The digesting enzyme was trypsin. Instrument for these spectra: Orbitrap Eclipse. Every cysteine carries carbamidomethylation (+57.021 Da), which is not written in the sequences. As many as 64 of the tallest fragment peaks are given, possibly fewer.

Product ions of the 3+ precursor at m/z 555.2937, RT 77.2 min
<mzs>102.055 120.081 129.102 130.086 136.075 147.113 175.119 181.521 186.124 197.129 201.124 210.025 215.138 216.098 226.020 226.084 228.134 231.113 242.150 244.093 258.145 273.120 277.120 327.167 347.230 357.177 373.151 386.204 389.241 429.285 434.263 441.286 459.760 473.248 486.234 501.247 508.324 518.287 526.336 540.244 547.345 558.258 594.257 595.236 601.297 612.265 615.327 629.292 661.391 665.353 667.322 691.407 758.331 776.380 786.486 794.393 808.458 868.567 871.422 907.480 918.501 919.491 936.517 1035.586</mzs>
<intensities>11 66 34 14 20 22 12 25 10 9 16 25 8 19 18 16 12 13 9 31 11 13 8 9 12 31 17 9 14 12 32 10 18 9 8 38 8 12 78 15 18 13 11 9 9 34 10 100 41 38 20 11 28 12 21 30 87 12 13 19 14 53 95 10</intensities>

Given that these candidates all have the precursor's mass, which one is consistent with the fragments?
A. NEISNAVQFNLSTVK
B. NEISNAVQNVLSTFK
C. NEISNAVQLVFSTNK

The answer is NEISNAVQFNLSTVK, option A. b and y ions matched to peaks: 12 for A, 9 for B and 9 for C.

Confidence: 99%
Identified fragments:
- 629.29: b6
- 936.52: y8
- 808.46: y7
- 120.08: Imm-F
- 919.49: y8-NH3
- 661.39: y6
- 612.27: b6-NH3
- 129.10: y1-H2O
- 434.26: y4
- 244.09: b2
- 357.18: b3
- 147.11: y1
- 216.10: a2
- 459.76: y8-H2O^2+
- 547.35: y5
- 201.12: int(IS)
- 226.08: b2-H2O
- 540.24: b5-H2O
- 130.09: y1-NH3
- 918.50: y8-H2O
- 273.12: int(SNA)
- 558.26: b5
- 228.13: int(VQ)
- 347.23: y3
- 102.06: Imm-E
- 1035.59: y9
- 601.30: a6
- 386.20: int(ISNA)